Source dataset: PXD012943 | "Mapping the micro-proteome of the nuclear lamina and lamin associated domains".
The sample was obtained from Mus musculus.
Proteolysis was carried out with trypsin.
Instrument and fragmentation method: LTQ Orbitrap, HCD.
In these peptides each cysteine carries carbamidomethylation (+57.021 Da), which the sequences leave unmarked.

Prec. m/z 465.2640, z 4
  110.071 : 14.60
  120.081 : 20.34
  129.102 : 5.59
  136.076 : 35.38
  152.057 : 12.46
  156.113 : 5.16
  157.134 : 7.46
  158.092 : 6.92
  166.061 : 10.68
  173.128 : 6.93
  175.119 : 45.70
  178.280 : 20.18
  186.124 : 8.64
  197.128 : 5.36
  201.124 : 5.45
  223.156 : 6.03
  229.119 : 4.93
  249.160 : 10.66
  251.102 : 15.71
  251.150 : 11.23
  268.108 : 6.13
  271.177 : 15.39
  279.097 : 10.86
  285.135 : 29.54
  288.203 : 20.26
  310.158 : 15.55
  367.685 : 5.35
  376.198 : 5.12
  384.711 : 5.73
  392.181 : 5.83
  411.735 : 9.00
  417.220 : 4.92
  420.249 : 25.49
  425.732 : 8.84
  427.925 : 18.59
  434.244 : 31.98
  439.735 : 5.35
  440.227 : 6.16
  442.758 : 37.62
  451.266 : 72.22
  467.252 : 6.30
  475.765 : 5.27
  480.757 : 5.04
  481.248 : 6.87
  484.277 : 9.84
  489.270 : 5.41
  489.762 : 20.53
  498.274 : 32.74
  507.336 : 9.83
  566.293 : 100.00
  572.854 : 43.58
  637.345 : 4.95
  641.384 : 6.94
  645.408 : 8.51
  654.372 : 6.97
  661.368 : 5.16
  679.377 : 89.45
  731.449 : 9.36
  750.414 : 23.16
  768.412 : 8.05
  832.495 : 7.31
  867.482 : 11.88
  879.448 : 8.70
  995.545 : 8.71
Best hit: FHKLQNVQIALDYLR
Reliability: very strong
Chemical formula: C86H136N24O22
Calculated monoisotopic mass: 1857.0261 Da
Bond coverage: 11 of 14
Source protein: Plectin (Plec, Q9QXS1)
Organism: Mus musculus
Interpreted peaks: 566.293 [y(4)+]; 679.377 [y(5)+]; 451.266 [y(3)+]; 175.119 [y(1)+]; 136.076 [imm. Y]; 498.274 [b(8)++]; 434.244 [b(7)++]; 285.135 [b(2)+]; 750.414 [y(6)+]; 489.762 [b(8)-NH3++]; 120.081 [imm. F]; 288.203 [y(2)+]; 251.102 [internal DY-CO]; 271.177 [y(2)-NH3+]; 110.071 [imm. H]; 867.482 [b(7)+]; 279.097 [internal DY]; 425.732 [b(7)-NH3++]; 995.545 [b(8)+]; 768.412 [b(6)+]; 654.372 [b(5)+]; 158.092 [y(1)-NH3+]; 392.181 [internal LDY]; 384.711 [b(6)++]; 201.124 [internal LD-CO]; 489.270 [b(8)-H2O++]; 661.368 [y(5)-H2O+]; 376.198 [b(6)-NH3++]; 637.345 [b(5)-NH3+]; 229.119 [internal LD]